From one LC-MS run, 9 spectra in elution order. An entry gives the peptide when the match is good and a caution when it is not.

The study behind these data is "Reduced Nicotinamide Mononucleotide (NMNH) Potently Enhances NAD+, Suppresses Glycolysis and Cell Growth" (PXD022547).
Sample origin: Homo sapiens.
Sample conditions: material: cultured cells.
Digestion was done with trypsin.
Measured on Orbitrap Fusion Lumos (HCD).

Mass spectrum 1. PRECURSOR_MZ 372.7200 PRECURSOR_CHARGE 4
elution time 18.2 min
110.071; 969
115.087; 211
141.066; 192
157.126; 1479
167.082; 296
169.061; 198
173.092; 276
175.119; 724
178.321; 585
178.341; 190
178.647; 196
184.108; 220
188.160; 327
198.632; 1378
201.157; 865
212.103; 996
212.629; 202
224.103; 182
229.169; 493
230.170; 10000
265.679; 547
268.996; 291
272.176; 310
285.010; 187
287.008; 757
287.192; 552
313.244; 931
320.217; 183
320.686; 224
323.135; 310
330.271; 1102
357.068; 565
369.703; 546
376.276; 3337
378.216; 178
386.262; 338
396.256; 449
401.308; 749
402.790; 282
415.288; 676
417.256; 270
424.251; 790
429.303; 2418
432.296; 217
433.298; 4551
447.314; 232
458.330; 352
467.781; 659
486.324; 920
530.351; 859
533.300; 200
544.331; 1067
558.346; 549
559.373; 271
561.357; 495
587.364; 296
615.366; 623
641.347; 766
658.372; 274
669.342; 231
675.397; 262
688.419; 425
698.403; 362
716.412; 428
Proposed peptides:
1. K(tmt)AEGTPNQGK(tmt) - 85%
2. (tmt)-KAEGTPNQGK(tmt) - 15%
Molecular formula: C58[13C]8H112N16[15N]2O20 | Monoisotopic mass: 1486.8509 Da | Explained intensity: 57% | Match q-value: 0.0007
Labelled peaks (first sequence): 376.276 (y1), 433.298 (y2), 561.357 (y3), 675.397 (y4), 429.303 (b2), 558.346 (b3), 615.366 (b4), 716.412 (b5), 415.288 (y2-H2O), 544.331 (y3-NH3), 658.372 (y4-NH3), 378.216 (y5-NH3++), 698.403 (b5-H2O), 330.271 (a1), 401.308 (a2), 530.351 (a3), 688.419 (a5), 230.170 (whole tag)

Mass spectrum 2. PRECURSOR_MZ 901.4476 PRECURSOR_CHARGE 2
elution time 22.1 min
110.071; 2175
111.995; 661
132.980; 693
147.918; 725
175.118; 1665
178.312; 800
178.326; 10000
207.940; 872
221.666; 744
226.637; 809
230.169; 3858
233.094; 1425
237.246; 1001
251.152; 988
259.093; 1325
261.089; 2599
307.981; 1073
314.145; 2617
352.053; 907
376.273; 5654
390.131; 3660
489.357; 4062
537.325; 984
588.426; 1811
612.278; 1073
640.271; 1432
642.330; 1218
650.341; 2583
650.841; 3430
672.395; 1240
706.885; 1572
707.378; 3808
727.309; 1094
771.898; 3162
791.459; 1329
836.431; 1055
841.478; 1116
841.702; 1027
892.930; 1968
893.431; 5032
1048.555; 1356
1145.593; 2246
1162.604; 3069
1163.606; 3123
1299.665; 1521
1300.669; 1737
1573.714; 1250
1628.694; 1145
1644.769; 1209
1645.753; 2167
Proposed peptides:
1. MEELHNQEMQK(tmt)R - 85%
Molecular formula: C71[13C]4H125N22[15N]O24S2 | Monoisotopic mass: 1800.8814 Da | Explained intensity: 41% | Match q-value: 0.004
Labelled peaks: 175.118 (y1), 791.459 (y4), 1048.555 (y6), 1162.604 (y7), 1299.665 (y8), 650.341 (y8++), 706.885 (y9++), 261.089 (b2), 390.131 (b3), 640.271 (b5), 1145.593 (y7-NH3), 233.094 (a2), 612.278 (a5), 892.930 (precursor-NH3++), 110.071 (imm(H)), 230.169 (whole tag), 650.841 (y8++ M+1), 1163.606 (y7 M+1), 1300.669 (y8 M+1)

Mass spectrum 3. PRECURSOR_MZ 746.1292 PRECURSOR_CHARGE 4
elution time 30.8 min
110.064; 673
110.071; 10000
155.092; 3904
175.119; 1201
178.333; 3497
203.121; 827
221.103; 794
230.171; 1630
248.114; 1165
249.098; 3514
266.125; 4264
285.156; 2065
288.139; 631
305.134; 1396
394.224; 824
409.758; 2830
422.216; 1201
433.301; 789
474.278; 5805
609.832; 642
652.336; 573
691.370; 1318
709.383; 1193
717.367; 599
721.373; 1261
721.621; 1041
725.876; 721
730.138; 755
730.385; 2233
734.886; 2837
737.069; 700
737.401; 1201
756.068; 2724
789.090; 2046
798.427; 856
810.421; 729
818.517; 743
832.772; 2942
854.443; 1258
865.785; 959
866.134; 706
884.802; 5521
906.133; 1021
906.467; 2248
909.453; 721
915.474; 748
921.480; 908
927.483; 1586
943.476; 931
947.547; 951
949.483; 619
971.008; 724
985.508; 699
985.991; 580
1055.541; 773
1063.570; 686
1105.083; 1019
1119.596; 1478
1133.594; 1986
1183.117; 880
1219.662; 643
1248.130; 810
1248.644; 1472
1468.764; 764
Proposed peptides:
1. HQGVMVGM(ox)GQK(tmt)DSYVGDEAQSK(tmt)R - 80%
2. HQGVM(ox)VGMGQK(tmt)DSYVGDEAQSK(tmt)R - 15%
Labelled peaks (first sequence): 175.119 (y1), 818.517 (y5), 409.758 (y5++), 947.547 (y6), 474.278 (y6++), 1119.596 (y8), 609.832 (y9++), 691.370 (y10++), 1468.764 (y11), 734.886 (y11++), 1063.570 (y15++), 709.383 (y15+++), 810.421 (y18+++), 906.133 (y21+++), 266.125 (b2), 422.216 (b4), 725.876 (y11-H2O++), 248.114 (b2-H2O), 249.098 (b2-NH3), 305.134 (b3-H2O), 394.224 (a4), 285.156 (int(QGV)), 288.139 (int(GVM)), 110.071 (imm(H)), 230.171 (whole tag), 906.467 (y21+++ M+1)

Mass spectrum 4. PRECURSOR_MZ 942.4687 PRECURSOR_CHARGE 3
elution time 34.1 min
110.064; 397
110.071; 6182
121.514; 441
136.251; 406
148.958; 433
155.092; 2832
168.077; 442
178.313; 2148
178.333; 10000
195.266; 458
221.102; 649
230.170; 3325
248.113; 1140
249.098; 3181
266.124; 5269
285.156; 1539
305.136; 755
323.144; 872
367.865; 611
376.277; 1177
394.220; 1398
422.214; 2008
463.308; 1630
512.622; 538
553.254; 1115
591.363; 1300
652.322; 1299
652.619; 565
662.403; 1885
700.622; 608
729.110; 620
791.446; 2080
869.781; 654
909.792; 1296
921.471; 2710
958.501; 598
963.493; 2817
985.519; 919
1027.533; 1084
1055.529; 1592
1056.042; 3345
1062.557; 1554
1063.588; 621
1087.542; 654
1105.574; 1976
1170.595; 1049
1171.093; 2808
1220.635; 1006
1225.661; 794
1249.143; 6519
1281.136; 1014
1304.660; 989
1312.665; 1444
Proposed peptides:
1. HQGVMVGM(ox)GQK(tmt)DSYVGDEAQSK(tmt) - 99%
Molecular formula: C113[13C]8H195N31[15N]2O40S2 | Monoisotopic mass: 2824.3890 Da | Explained intensity: 47% | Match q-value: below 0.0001
Labelled peaks: 376.277 (y1), 463.308 (y2), 591.363 (y3), 662.403 (y4), 791.446 (y5), 963.493 (y7), 1062.557 (y8), 1312.665 (y10), 985.519 (y14++), 1087.542 (y16++), 266.124 (b2), 323.144 (b3), 422.214 (b4), 553.254 (b5), 652.322 (b6), 248.113 (b2-H2O), 249.098 (b2-NH3), 305.136 (b3-H2O), 394.220 (a4), 285.156 (int(QGV)), 110.071 (imm(H)), 230.170 (whole tag)

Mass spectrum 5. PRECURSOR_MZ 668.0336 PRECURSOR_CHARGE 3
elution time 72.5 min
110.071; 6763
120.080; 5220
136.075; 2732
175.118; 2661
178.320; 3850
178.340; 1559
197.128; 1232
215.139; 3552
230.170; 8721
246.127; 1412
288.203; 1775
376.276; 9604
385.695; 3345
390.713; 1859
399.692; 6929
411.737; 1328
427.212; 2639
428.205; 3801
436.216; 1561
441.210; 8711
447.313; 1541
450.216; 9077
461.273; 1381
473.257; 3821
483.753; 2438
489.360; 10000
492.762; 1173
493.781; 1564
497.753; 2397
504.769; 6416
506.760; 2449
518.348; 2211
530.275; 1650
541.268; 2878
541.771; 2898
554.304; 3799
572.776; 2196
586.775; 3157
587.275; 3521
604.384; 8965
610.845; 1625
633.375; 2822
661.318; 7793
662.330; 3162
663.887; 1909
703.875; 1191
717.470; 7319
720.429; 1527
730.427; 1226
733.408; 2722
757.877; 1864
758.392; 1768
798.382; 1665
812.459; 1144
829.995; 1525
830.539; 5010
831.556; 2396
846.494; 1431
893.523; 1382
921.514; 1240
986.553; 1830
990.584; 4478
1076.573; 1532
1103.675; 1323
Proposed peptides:
1. (tmt)-QN(deam)GMHTLC(cam)LLDIK(tmt) - 95%
Molecular formula: C81[13C]8H150N20[15N]2O25S2 | Monoisotopic mass: 2001.0793 Da | Explained intensity: 56% | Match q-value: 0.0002
Labelled peaks: 376.276 (y1), 489.360 (y2), 604.384 (y3), 717.470 (y4), 830.539 (y5), 990.584 (y6), 1103.675 (y7), 473.257 (b2), 530.275 (b3), 661.318 (b4), 798.382 (b5), 399.692 (b5++), 450.216 (b6++), 506.760 (b7++), 586.775 (b8++), 441.210 (b6-H2O++), 497.753 (b7-H2O++), 197.128 (int(TL-H2O)), 215.139 (int(TL)), 110.071 (imm(H)), 230.170 (whole tag), 587.275 (b8++ M+1)

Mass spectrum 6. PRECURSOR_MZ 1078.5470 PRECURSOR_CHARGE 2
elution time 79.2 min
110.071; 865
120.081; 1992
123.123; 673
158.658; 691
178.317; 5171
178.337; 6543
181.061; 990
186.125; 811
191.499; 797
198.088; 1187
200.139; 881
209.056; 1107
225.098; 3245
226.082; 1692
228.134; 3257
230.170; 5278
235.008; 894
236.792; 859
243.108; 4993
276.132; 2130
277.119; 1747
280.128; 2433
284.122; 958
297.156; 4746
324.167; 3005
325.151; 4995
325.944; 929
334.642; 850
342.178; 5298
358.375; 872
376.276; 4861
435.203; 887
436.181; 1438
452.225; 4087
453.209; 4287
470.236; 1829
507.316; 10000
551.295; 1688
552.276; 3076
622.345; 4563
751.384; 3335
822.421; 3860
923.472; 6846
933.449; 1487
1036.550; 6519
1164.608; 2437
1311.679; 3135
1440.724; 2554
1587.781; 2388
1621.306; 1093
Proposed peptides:
1. QNVQVFEFQLTAEDMK(tmt) - 99%
Molecular formula: C93[13C]4H151N22[15N]O30S | Monoisotopic mass: 2155.0822 Da | Explained intensity: 74% | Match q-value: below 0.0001
Labelled peaks: 376.276 (y1), 507.316 (y2), 622.345 (y3), 751.384 (y4), 822.421 (y5), 923.472 (y6), 1036.550 (y7), 1164.608 (y8), 1311.679 (y9), 1440.724 (y10), 1587.781 (y11), 243.108 (b2), 342.178 (b3), 470.236 (b4), 225.098 (b2-H2O), 226.082 (b2-NH3), 324.167 (b3-H2O), 325.151 (b3-NH3), 452.225 (b4-H2O), 453.209 (b4-NH3), 551.295 (b5-H2O), 552.276 (b5-NH3), 200.139 (int(VQ-CO)), 228.134 (int(VQ)), 276.132 (int(FQ)), 277.119 (int(FE)), 120.081 (imm(F)), 230.170 (whole tag)

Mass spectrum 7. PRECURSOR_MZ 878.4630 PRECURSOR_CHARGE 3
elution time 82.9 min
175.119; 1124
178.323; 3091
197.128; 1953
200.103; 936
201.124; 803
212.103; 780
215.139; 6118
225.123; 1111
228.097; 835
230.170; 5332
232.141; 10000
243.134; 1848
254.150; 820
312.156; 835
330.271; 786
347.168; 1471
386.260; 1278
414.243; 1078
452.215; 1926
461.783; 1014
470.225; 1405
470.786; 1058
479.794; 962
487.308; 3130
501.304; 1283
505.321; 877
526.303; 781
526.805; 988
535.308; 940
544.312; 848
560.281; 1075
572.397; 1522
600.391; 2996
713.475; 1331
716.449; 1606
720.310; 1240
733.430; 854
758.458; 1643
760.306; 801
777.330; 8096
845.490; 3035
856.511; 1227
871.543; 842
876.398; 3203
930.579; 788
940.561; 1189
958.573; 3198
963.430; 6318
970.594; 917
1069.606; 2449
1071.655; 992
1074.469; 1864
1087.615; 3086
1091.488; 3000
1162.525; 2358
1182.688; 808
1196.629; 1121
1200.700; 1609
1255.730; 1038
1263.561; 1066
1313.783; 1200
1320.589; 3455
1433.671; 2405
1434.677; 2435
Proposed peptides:
1. ELSGTIK(tmt)EILGTAQSVGC(cam)NVDGR - 99%
Molecular formula: C107[13C]4H190N31[15N]O39S | Monoisotopic mass: 2632.3693 Da | Explained intensity: 76% | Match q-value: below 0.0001
Labelled peaks: 175.119 (y1), 232.141 (y2), 347.168 (y3), 560.281 (y5), 720.310 (y6), 777.330 (y7), 876.398 (y8), 963.430 (y9), 1091.488 (y10), 1162.525 (y11), 1263.561 (y12), 1320.589 (y13), 1433.671 (y14), 243.134 (b2), 958.573 (b7), 479.794 (b7++), 1087.615 (b8), 544.312 (b8++), 1200.700 (b9), 1313.783 (b10), 760.306 (y7-NH3), 1074.469 (y10-NH3), 225.123 (b2-H2O), 312.156 (b3-H2O), 470.225 (b5-H2O), 940.561 (b7-H2O), 470.786 (b7-H2O++), 1069.606 (b8-H2O), 535.308 (b8-H2O++), 1182.688 (b9-H2O), 215.139 (a2), 930.579 (a7), 200.103 (int(AQ)), 201.124 (int(LS)), 487.308 (int(K(tmt)E)), 572.397 (int(TIK(tmt))), 600.391 (int(IK(tmt)E)), 713.475 (int(IK(tmt)EI)), 230.170 (whole tag), 1434.677 (y14 M+1)

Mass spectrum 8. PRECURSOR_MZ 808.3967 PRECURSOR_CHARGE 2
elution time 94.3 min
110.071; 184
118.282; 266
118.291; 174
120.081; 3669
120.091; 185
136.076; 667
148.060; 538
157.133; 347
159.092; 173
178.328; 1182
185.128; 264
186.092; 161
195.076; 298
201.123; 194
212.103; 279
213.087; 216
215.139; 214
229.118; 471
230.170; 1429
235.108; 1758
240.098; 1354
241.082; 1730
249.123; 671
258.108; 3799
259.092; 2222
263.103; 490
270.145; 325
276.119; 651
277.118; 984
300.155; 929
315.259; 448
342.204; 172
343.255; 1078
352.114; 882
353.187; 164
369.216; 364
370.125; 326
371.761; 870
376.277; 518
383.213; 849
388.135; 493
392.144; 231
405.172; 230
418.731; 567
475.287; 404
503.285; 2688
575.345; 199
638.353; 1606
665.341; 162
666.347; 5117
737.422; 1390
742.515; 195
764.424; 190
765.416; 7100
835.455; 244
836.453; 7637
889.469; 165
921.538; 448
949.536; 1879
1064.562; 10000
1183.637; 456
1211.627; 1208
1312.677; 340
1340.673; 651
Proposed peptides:
1. (tmt)-LC(cam)YVALDFEQE - 99%
Molecular formula: C70[13C]4H111N14[15N]O23S | Monoisotopic mass: 1614.7803 Da | Explained intensity: 83% | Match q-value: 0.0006
Labelled peaks: 148.060 (y1), 276.119 (y2), 343.255 (b1), 503.285 (b2), 666.347 (b3), 765.416 (b4), 836.453 (b5), 949.536 (b6), 1064.562 (b7), 1211.627 (b8), 1340.673 (b9), 258.108 (y2-H2O), 259.092 (y2-NH3), 388.135 (y3-NH3), 315.259 (a1), 475.287 (a2), 638.353 (a3), 737.422 (a4), 921.538 (a6), 1183.637 (a8), 1312.677 (a9), 157.133 (int(AL-CO)), 185.128 (int(AL)), 201.123 (int(LD-CO)), 229.118 (int(LD)), 235.108 (int(DF-CO)), 249.123 (int(FE-CO)), 263.103 (int(DF)), 277.118 (int(FE)), 300.155 (int(ALD)), 392.144 (int(DFE)), 120.081 (imm(F)), 136.076 (imm(Y)), 230.170 (whole tag)

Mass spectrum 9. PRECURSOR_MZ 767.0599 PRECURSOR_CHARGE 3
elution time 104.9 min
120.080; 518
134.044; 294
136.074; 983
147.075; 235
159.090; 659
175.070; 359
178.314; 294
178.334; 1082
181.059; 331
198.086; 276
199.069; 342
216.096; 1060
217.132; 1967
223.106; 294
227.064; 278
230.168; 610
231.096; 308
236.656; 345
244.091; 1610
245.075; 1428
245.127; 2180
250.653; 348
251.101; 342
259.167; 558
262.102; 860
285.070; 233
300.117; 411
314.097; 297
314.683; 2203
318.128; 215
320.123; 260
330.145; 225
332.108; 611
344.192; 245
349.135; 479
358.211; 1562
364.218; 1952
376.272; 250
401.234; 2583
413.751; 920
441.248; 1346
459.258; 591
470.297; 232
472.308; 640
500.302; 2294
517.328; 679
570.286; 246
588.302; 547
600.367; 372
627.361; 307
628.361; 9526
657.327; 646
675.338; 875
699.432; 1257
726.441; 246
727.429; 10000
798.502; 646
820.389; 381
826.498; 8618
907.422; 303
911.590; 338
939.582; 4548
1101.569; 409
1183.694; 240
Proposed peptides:
1. (tmt)-GNVQVVIPFLTESYSSSQD - 99%
Molecular formula: C99[13C]4H160N23[15N]O35 | Monoisotopic mass: 2298.1582 Da | Explained intensity: 81% | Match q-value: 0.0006
Labelled peaks: 134.044 (y1), 262.102 (y2), 349.135 (y3), 401.234 (b2), 500.302 (b3), 628.361 (b4), 727.429 (b5), 826.498 (b6), 939.582 (b7), 1183.694 (b9), 244.091 (y2-H2O), 245.075 (y2-NH3), 332.108 (y3-NH3), 472.308 (a3), 600.367 (a4), 699.432 (a5), 798.502 (a6), 911.590 (a7), 147.075 (int(SS-CO)), 175.070 (int(SS)), 198.086 (int(SQ-H2O)), 216.096 (int(SQ)), 217.132 (int(PF-CO)), 223.106 (int(SY-CO)), 231.096 (int(TE)), 245.127 (int(PF)), 251.101 (int(SY)), 300.117 (int(TES-H2O)), 318.128 (int(TES)), 358.211 (int(IPF)), 441.248 (int(NVQV)), 459.258 (int(PFLT)), 588.302 (int(PFLTE)), 675.338 (int(PFLTES)), 120.080 (imm(F)), 136.074 (imm(Y)), 230.168 (whole tag)